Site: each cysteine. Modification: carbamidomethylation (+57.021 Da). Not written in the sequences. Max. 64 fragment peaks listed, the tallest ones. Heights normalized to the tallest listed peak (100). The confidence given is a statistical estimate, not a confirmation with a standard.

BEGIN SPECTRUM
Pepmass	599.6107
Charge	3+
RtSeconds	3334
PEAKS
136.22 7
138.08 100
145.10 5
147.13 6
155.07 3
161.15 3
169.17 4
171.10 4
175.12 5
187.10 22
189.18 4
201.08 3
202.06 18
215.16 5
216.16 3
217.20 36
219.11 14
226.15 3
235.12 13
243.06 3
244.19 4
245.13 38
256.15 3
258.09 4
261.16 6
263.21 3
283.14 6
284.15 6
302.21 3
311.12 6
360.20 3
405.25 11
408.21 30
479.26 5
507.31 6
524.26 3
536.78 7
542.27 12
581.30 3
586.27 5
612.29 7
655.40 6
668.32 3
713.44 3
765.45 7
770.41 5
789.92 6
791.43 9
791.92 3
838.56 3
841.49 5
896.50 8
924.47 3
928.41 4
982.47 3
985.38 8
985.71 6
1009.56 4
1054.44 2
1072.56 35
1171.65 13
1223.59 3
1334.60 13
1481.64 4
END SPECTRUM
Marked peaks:
136.22: Y immonium
147.13: y1
201.08: b2-H2O
202.06: b2-NH3
219.11: b2
244.19: y2-NH3
261.16: y2
405.25: y4
524.26: y5-H2O
536.78: y11²⁺
542.27: y5
586.27: y12²⁺
655.40: y6
770.41: y7
789.92: y15²⁺
841.49: y8
928.41: y9
985.38: y10
1009.56: b10-H2O
1072.56: y11
1171.65: y12
1334.60: y13
1481.64: y14
Best candidate: AM[Oxidation]PFYVSGSADLHGSNK
Probability: 0.99
PTMs: oxidation on M2; Elemental formula: C78H117N21O26S; Theoretical neutral mass: 1795.8199 Da; Intensity explained: 34%; Protein match: Transketolase (AB1Y20_001619, A0AB34K965)

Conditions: Derived from Prymnesium parvum. Conditions of this sample: strain: 12B1; material: lyophilized cell pellet; extract: tryptic peptides (urea/SDS lysate). The enzyme used for digestion was trypsin. Instrument and fragmentation method: Orbitrap Fusion, HCD. Fragment masses are of low resolution, good to about 0.5 m/z.